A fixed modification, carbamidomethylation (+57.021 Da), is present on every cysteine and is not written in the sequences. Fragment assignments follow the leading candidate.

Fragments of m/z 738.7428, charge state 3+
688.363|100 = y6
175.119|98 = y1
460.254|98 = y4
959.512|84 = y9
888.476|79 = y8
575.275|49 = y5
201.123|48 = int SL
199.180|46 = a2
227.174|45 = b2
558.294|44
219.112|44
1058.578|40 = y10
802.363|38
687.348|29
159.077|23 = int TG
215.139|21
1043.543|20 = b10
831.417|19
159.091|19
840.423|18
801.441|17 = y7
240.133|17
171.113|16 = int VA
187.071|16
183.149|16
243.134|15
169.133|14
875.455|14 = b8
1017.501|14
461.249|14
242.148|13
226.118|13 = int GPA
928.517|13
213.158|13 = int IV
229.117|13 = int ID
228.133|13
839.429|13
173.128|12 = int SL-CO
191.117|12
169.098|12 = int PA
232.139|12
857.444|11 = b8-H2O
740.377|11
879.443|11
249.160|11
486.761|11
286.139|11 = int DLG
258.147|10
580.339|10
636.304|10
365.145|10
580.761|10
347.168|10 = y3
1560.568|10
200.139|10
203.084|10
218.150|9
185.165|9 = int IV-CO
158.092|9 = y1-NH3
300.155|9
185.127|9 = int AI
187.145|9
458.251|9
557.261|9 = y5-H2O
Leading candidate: LIFNTQTGPAIVASLIDLGDR, probability 99%
Molecular formula: C99H164N26O31
Mass error: +0.4 ppm
Backbone bonds with an ion: 12 of 20
Observed mass: 2213.207 Da

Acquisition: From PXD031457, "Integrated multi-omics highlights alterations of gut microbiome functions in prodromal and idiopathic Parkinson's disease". Sample conditions: organism: human gut metagenome; material: feces. Protease: trypsin. The instrument was Q Exactive HF.